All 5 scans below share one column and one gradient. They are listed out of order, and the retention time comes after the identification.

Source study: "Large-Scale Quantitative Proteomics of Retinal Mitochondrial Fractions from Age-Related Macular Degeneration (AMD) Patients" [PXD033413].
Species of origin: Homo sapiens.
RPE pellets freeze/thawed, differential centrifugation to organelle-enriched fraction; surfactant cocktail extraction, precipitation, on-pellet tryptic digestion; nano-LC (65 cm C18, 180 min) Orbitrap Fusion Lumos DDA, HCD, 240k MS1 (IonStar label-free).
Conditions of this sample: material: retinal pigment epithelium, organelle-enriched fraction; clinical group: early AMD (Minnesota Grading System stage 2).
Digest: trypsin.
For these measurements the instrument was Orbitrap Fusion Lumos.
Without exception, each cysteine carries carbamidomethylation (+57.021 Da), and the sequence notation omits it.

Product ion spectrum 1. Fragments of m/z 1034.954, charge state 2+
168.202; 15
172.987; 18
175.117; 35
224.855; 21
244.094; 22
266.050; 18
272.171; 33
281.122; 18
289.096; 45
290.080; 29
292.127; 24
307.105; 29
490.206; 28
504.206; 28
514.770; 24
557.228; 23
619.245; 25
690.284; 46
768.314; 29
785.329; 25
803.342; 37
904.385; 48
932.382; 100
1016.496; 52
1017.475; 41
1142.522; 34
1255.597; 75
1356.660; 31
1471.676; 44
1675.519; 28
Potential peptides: {"RSMDEANQPLLTDQYQC": "high"}
Ion assignments: 932.382 [b8+] | 1255.597 [b11+] | 904.385 [a8+] | 690.284 [b6+] | 289.096 [y2-H2O+] | 1471.676 [b13+] | 1142.522 [b10+] | 1356.660 [b12+] | 307.105 [y2+] | 290.080 [y2-NH3+] | 490.206 [b4+] | 619.245 [b5+] | 292.127 [QY internal]
Retention time: 60.8 min

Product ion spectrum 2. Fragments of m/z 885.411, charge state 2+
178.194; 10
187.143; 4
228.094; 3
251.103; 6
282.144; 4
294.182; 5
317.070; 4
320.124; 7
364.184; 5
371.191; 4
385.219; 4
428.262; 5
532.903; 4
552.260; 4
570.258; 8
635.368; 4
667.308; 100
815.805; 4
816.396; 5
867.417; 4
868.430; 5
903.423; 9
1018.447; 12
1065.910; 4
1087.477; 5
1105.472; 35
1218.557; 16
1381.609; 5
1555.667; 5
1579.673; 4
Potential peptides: {"LTSSYLSDSGSTGEHTK": "high"}
Ion assignments: 1105.472 [y11+] | 1218.557 [y12+] | 1018.447 [y10+] | 903.423 [y9+] | 1087.477 [y11-H2O+] | 364.184 [SYL internal] | 1381.609 [y13+] | 1555.667 [y15+] | 816.396 [y8+] | 385.219 [y3+] | 371.191 [b4-H2O+] | 552.260 [b5+] | 187.143 [a2+] | 867.417 [b8+]
Retention time: 78.9 min

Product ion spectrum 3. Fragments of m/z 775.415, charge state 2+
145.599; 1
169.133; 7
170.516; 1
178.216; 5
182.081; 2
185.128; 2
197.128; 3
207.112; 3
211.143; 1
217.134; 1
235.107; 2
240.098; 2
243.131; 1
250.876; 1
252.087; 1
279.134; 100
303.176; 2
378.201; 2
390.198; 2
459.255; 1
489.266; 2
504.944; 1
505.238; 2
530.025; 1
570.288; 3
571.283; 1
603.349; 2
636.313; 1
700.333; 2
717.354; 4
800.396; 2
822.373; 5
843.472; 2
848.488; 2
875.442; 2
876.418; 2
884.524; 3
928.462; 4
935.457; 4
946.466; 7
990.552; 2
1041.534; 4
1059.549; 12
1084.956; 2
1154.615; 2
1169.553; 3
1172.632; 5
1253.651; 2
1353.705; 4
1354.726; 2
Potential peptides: {"ALEQQFTQLLVPY": "high"}
Ion assignments: 279.134 [y2+] | 1059.549 [b9+] | 946.466 [b8+] | 169.133 [VP-CO internal] | 1172.632 [b10+] | 1041.534 [b9-H2O+] | 717.354 [b6+] | 928.462 [b8-H2O+] | 197.128 [VP internal] | 570.288 [b5+] | 378.201 [y3+] | 505.238 [QQFT internal] | 800.396 [b7-H2O+] | 700.333 [b6-NH3+] | 185.128 [b2+] | 1154.615 [b10-H2O+] | 182.081 [y1+]
Retention time: 141.8 min

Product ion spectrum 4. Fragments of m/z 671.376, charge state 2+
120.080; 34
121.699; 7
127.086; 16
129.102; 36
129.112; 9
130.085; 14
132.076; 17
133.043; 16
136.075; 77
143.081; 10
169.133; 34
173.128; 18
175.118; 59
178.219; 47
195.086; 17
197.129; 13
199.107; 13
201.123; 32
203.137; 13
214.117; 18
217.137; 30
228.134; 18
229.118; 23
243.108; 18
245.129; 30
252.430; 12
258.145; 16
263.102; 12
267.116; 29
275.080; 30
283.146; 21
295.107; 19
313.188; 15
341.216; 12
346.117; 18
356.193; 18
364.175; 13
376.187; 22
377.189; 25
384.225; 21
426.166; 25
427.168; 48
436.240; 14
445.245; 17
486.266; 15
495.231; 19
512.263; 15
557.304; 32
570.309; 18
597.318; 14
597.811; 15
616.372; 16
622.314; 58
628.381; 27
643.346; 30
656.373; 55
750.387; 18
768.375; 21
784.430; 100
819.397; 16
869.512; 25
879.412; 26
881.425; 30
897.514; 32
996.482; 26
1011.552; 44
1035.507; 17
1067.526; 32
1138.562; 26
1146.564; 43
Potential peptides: {"RTVEAVQLNQAL": "high"}
Ion assignments: 784.430 [b7+] | 656.373 [b6+] | 1011.552 [b9+] | 897.514 [b8+] | 557.304 [b5+] | 628.381 [a6+] | 570.309 [b10++] | 445.245 [y4+] | 313.188 [y3-H2O+] | 486.266 [b4+] | 597.318 [b11-NH3++] | 203.137 [y2+] | 129.112 [a1+]
Retention time: 63.6 min

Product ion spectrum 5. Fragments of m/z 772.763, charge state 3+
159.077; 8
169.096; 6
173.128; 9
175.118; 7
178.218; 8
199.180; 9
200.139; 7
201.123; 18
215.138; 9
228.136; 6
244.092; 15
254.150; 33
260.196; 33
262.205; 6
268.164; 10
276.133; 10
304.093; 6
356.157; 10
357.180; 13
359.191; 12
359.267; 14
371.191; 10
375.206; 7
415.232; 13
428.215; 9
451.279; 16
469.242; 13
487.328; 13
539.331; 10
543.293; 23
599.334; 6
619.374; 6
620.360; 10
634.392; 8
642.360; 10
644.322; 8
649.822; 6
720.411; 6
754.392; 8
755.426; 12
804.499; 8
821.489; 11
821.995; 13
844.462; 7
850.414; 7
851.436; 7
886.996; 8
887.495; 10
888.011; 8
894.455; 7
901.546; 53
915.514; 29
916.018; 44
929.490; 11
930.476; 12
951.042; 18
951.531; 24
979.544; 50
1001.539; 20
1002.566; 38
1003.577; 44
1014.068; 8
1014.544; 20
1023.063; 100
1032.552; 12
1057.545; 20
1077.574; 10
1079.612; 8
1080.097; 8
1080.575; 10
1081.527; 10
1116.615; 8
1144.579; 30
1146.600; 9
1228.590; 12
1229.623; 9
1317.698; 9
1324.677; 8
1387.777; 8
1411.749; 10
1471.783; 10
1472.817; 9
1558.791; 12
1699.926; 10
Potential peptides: {"GTISGAGMVRPTSVTPGLFQVLK": "high"}
Ion assignments: 1023.063 [y20++] | 901.546 [y8+] | 979.544 [y19++] | 916.018 [y17++ iso1] | 254.150 [b3-H2O+] | 260.196 [y2+] | 915.514 [y17++] | 543.293 [PGLFQ internal] | 1014.544 [y20-NH3++] | 951.042 [y18++] | 451.279 [y8++] | 359.267 [y3+] | 821.995 [y15++ iso1] | 415.232 [PGLF internal] | 487.328 [y4+] | 469.242 [b6-H2O+] | 930.476 [b10+] | 359.191 [b4+] | 821.489 [y15++] | 642.360 [PGLFQV internal] | 268.164 [PGL internal] | 887.495 [y16++ iso1] | 1079.612 [y21++] | 159.077 [b2+] | 804.499 [y7+] | 886.996 [y16++] | 1014.068 [y20-H2O++] | 634.392 [y5+] | 375.206 [FQV internal]
Retention time: 113.0 min